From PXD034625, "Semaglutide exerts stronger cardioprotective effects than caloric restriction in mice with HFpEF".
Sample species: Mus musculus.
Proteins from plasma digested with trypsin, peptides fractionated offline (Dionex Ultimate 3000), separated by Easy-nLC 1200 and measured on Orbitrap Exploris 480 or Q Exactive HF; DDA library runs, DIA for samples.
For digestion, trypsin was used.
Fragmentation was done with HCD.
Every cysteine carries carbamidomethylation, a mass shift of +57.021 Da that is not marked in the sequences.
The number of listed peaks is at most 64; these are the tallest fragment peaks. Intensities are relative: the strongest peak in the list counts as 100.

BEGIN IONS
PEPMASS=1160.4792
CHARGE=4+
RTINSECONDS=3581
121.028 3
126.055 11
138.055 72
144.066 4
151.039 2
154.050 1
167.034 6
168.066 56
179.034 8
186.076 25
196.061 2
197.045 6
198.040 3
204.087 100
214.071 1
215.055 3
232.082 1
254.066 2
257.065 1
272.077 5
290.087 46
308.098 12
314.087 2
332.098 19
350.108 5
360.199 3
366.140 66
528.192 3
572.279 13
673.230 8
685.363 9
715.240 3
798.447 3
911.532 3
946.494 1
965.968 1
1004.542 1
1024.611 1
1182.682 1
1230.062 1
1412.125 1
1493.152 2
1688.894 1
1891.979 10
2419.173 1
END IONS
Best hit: YTGN(+2950.01)ASALLILPDQGR, 90%
Theoretical neutral mass: 4637.9007 Da; Mass error: -2.8 ppm; Bond coverage: 7 of 15; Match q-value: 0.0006; Taxon: Mus musculus; Neutral mass: 4637.888 Da; Stretches of unproven order: Y1-A5, S6-A7, P12-D13, Q14-R16
Marked peaks: 360.199 -> y3 +QGR | 572.279 -> y5 +PD | 685.363 -> y6 +L | 798.447 -> y7 +I | 911.532 -> y8 +L | 1024.611 -> y9 +L | 1182.682 -> y11 +SA | 1004.542 -> b10 | 138.055 -> oxonium HexNAc fragment | 144.066 -> oxonium HexNAc fragment | 168.066 -> oxonium HexNAc-2H2O | 186.076 -> oxonium HexNAc-H2O | 204.087 -> oxonium HexNAc | 290.087 -> oxonium NeuGc-H2O | 308.098 -> oxonium NeuGc | 366.140 -> oxonium HexHexNAc | 528.192 -> oxonium Hex2HexNAc | 946.494 -> Y1 2+ | 1688.894 -> Y0 | 1891.979 -> Y1 | 2419.173 -> Y4